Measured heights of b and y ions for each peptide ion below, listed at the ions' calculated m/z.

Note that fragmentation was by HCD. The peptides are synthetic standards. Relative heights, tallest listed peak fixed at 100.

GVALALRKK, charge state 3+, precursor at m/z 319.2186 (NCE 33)
147.1128 / 9 [y1]
157.0972 / 14 [b2]
228.1343 / 1 [b3]
272.7001 / 2 [y4^2+]
275.2078 / 7 [y2]
308.2187 / 10 [y5^2+]
341.2239 / 9 [b7^2+]
364.7607 / 11 [y6^2+]
400.2793 / 5 [y7^2+]
431.3089 / 7 [y3]
544.3929 / 23 [y4]
615.4301 / 100 [y5]
728.5141 / 8 [y6]

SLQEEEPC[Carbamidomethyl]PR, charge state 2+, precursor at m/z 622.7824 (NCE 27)
175.1190 / 1 [y1]
201.1234 / 27 [b2]
272.1717 / 14 [y2]
329.1819 / 17 [b3]
329.6525 / 1 [y5^2+]
394.1738 / 1 [y6^2+]
432.2024 / 5 [y3]
458.2245 / 11 [b4]
522.7244 / 32 [y8^2+]
529.2551 / 100 [y4]
579.2664 / 2 [y9^2+]
587.2672 / 6 [b5]
658.2977 / 35 [y5]
716.3098 / 5 [b6]
787.3403 / 45 [y6]
916.3829 / 70 [y7]
973.3931 / 1 [b8]
1044.4415 / 30 [y8]

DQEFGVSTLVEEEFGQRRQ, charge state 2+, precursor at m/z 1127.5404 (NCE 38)
147.0764 / 24 [y1]
244.0928 / 100 [b2]
303.1775 / 14 [y2]
373.1354 / 73 [b3]
577.2253 / 19 [b5]
644.3587 / 10 [y5]
676.2937 / 10 [b6]
746.3812 / 7 [y12^2+]
791.4271 / 15 [y6]
839.4314 / 7 [y14^2+]
867.9421 / 9 [y15^2+]
920.4697 / 12 [y7]
941.4763 / 31 [y16^2+]
1005.9976 / 32 [y17^2+]
1049.5123 / 15 [y8]
1054.5059 / 12 [b18^2+]
1070.0269 / 78 [y18^2+]
1277.6233 / 9 [y10]
1390.7074 / 9 [y11]

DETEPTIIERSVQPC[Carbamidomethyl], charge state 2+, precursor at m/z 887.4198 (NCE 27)
179.0485 / 12 [y1]
245.0768 / 8 [b2]
276.1013 / 100 [y2]
346.1245 / 7 [b3]
404.1598 / 3 [y3]
475.1671 / 4 [b4]
572.2198 / 1 [b5]
650.3399 / 8 [y11^2+]
673.2675 / 1 [b6]
685.8436 / 1 [b12^2+]
714.8612 / 1 [y12^2+]
746.3614 / 3 [y6]
749.8728 / 1 [b13^2+]
786.3516 / 2 [b7]
798.3992 / 1 [b14^2+]
829.9064 / 1 [y14^2+]
875.4040 / 7 [y7]
899.4357 / 1 [b8]
988.4880 / 13 [y8]
1101.5721 / 3 [y9]
1184.5793 / 1 [b10]
1202.6198 / 2 [y10]
1271.6113 / 1 [b11]
1299.6726 / 28 [y11]
1370.6798 / 7 [b12]
1428.7151 / 1 [y12]
1498.7384 / 42 [b13]
1529.7628 / 1 [y13]

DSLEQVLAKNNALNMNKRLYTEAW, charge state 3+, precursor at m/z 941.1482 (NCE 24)
205.0972 / 28 [y1]
316.1503 / 15 [b3]
445.1929 / 22 [b4]
573.2515 / 15 [b5]
642.3331 / 15 [b12^2+]
672.3199 / 27 [b6]
805.4114 / 16 [y13^2+]
821.4169 / 12 [b15^2+]
919.4543 / 33 [y15^2+]
983.5018 / 33 [y16^2+]
1019.0204 / 45 [y17^2+]
1075.5624 / 100 [y18^2+]
1125.0966 / 58 [y19^2+]
1158.6101 / 13 [b20^2+]
1189.1259 / 37 [y20^2+]

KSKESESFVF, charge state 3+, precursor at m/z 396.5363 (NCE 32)
166.0863 / 100 [y1]
216.1343 / 3 [b2]
265.1547 / 1 [y2]
280.6556 / 1 [b5^2+]
344.2292 / 3 [b3]
345.1768 / 4 [b6^2+]
388.6929 / 5 [b7^2+]
462.2271 / 2 [b8^2+]
473.2718 / 2 [b4]
560.3038 / 4 [b5]
689.3464 / 11 [b6]
776.3785 / 15 [b7]
923.4469 / 18 [b8]

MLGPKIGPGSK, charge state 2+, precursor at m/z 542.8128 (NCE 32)
147.1128 / 15 [y1]
234.1448 / 10 [y2]
245.1318 / 27 [b2]
291.1663 / 3 [y3]
302.1533 / 13 [b3]
343.7134 / 3 [y7^2+]
388.2191 / 14 [y4]
392.2398 / 20 [y8^2+]
399.2061 / 1 [b4]
420.7505 / 100 [y9^2+]
426.2440 / 1 [b9^2+]
445.2405 / 38 [y5]
469.7600 / 1 [b10^2+]
477.2926 / 53 [y10^2+]
527.3010 / 3 [b5]
558.3246 / 27 [y6]
640.3851 / 7 [b6]
686.4196 / 10 [y7]
697.4066 / 4 [b7]
783.4723 / 25 [y8]
794.4593 / 1 [b8]
840.4938 / 95 [y9]
851.4808 / 5 [b9]
938.5128 / 5 [b10]
953.5778 / 16 [y10]